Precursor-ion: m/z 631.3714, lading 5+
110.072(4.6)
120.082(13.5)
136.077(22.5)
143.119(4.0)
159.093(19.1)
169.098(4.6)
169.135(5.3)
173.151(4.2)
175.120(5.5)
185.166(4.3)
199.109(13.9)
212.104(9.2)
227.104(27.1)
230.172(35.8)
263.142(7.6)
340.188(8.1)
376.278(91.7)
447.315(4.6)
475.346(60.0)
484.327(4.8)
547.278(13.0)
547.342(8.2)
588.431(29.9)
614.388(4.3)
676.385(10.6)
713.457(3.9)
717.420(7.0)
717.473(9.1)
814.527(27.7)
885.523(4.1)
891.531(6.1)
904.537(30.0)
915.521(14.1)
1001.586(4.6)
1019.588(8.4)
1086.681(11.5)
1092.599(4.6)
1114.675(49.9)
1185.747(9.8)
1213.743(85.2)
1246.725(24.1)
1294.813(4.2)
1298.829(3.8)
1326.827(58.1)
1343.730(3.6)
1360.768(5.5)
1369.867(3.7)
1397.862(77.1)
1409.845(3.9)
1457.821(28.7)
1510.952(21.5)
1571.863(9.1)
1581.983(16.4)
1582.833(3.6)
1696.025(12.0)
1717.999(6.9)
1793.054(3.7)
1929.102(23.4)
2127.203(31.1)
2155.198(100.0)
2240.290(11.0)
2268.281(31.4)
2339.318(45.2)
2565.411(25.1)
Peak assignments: 169.098 (internal-AP) | 199.109 (internal-PE-CO) | 212.104 (internal-NP) | 227.104 (internal-PE) | 230.172 (cleaved tag) | 340.188 (internal-PEL) | 376.278 (y1) | 475.346 (y2) | 547.278 (b3) | 588.431 (y3) | 717.473 (y4) | 814.527 (y5) | 904.537 (b4) | 1001.586 (b5) | 1086.681 (a6) | 1114.675 (b6) | 1185.747 (a7) | 1213.743 (b7) | 1246.725 (y9) | 1298.829 (a8) | 1326.827 (b8) | 1343.730 (y10-NH3) | 1360.768 (y10) | 1369.867 (a9) | 1397.862 (b9) | 1457.821 (y11) | 1510.952 (b10) | 1571.863 (y12) | 1581.983 (b11) | 1696.025 (b12) | 2127.203 (a16) | 2155.198 (b16) | 2240.290 (a17) | 2268.281 (b17) | 2339.318 (b18) | 2565.411 (b20)
Matches:
1. [TMT6plex]-MADK[TMT6plex]PLVLALANPNPEIAPELVK[TMT6plex] and a sodium ion in place of a proton (+21.982 Da), position not fixed by the fragments (high, 90%)
Source protein: Malic enzyme (NAD-binding) (maeA, Q0K6Z3)
Residues: 292-314
Organism: Cupriavidus necator
Neutral mass: 3151.821 Da

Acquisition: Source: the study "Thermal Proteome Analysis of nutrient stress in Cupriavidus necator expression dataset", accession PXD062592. Organism: Cupriavidus necator H16. The sample: strain: H16; material: cells. Protein digestion was performed with trypsin. The instrument used was Q Exactive. The software merged each recognised isotope cluster into one peak at charge 1.